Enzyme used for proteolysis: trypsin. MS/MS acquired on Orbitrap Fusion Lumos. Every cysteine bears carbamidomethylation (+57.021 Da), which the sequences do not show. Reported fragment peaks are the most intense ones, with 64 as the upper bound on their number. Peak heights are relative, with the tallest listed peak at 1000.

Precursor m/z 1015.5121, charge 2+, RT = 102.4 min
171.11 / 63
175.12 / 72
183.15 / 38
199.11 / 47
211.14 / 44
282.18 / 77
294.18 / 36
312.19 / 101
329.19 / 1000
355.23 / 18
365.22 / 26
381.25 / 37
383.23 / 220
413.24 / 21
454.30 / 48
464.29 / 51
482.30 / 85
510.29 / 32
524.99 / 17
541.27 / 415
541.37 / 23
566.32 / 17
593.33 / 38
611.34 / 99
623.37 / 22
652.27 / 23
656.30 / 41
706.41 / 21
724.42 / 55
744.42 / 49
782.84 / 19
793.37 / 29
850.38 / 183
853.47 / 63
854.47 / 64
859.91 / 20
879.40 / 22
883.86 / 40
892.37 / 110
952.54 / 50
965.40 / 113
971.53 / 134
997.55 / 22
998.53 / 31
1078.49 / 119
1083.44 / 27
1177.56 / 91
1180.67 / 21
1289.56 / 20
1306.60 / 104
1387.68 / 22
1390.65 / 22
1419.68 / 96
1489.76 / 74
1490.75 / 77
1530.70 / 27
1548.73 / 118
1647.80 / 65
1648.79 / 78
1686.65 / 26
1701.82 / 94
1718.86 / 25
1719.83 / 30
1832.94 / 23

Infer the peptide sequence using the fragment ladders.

The neutral mass calculated from the precursor m/z 1015.5121 and charge 2+ is 2029.010 Da.

Here is the y series, read from the C-terminus and starting from water plus a proton (19.018):
y1 175.12: +156.10 = R
y3 329.19: +154.07 = a gap (could be G + P, in either order)
y5 541.27: +212.08 = a gap (could be D + P, in either order)
y6 656.30: +115.03 = D
y7 793.37: +137.07 = H
y8 850.38: +57.01 = G
y9 965.40: +115.02 = D
y10 1078.49: +113.09 = L/I
y11 1177.56: +99.07 = V
y12 1306.60: +129.04 = E
y13 1419.68: +113.08 = L/I
y14 1548.73: +129.05 = E
y15 1647.80: +99.07 = V
y16 1718.86: +71.06 = A
Remainder from the last y ion to MH+: 311.16 = an unresolved gap

b-ion series, N-terminus onward, starting at 1.007 (a proton):
b2 199.11: +198.10 = a gap (could be P + T, in either order)
b3 312.19: +113.08 = L/I
b4 383.23: +71.04 = A
b5 482.30: +99.07 = V
b6 611.34: +129.04 = E
b7 724.42: +113.08 = L/I
b8 853.47: +129.05 = E
b9 952.54: +99.07 = V
b? 1489.76: +537.22 = an unresolved gap
b? 1701.82: +212.06 = a gap (could be D + P, in either order)
The last b ion falls 310.19 short of MH+ minus water, which corresponds to an unresolved gap

Combined: <gap 198.10>LAVELEVLDGHD<gap 212.06><gap 154.07>R. These steps give only the mass of each gap. L is written for L/I.

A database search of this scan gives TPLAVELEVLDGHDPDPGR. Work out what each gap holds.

198.10 Da is TP, whose residues add up to 198.100.
212.06 Da is PD, whose residues add up to 212.080.
154.07 Da is PG, whose residues add up to 154.074.
Total: 2029.012 Da calculated, 2029.010 Da from the precursor.

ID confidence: 0.99
Identified fragments:
* 175.12 = y1
* 329.19 = y3
* 541.27 = y5
* 656.30 = y6
* 793.37 = y7
* 850.38 = y8
* 965.40 = y9
* 1078.49 = y10
* 1177.56 = y11
* 1306.60 = y12
* 1419.68 = y13
* 1548.73 = y14
* 1647.80 = y15
* 1718.86 = y16
* 859.91 = y16^2
* 199.11 = b2
* 312.19 = b3
* 383.23 = b4
* 482.30 = b5
* 611.34 = b6
* 724.42 = b7
* 853.47 = b8
* 952.54 = b9
* 1489.76 = b14
* 1701.82 = b16
* 1289.56 = y12-NH3
* 1530.70 = y14-H2O
* 294.18 = b3-H2O
* 365.22 = b4-H2O
* 464.29 = b5-H2O
* 593.33 = b6-H2O
* 706.41 = b7-H2O
* 171.11 = a2
* 355.23 = a4
* 454.30 = a5
* 183.15 = int(PL-CO)
* 211.14 = int(PL)
* 282.18 = int(PLA)
* 381.25 = int(PLAV)
* 413.24 = int(LAVE)
* 510.29 = int(PLAVE)
* 854.47 = b8+i
* 1490.75 = b14+i